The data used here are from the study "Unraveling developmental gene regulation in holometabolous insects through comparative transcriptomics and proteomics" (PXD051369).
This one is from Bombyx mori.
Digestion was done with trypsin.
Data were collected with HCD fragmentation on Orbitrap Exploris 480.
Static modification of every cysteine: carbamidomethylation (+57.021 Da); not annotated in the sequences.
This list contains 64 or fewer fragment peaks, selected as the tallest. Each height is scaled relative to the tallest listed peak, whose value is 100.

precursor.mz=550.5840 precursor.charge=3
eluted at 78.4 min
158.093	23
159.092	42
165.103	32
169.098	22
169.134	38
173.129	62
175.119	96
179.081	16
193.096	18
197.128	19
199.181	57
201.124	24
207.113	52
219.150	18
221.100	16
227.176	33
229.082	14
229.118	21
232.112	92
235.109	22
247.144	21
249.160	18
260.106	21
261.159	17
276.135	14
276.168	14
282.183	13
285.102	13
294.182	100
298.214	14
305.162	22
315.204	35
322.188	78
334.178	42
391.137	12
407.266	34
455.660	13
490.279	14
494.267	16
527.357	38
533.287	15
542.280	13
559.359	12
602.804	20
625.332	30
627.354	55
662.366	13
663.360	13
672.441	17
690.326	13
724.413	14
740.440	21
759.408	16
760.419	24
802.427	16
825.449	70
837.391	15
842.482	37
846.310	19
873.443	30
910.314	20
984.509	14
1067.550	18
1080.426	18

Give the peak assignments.
y2: 294.182
y3: 407.266
y5: 627.354
y6: 740.440
y8: 984.509
b2: 235.109
b4++: 260.106
b6++: 391.137
b7: 910.314
b7++: 455.660
b9: 1080.426
y9-CH4SO: 1067.550
b7-CH4SO: 846.310
a2: 207.113
int LGY: 334.178

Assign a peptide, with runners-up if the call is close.
1) YAM[+15.9949]HM[+15.9949]DELGYLFK (confidence 99%)

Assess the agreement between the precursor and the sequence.
Expected m/z 550.5828; deviation +2.2 ppm.

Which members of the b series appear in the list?
b2, b4, b6, b7 and b9.

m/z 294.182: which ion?
The ion y2 accounts for m/z 294.182: the last 2 residues (FK), charge 1+.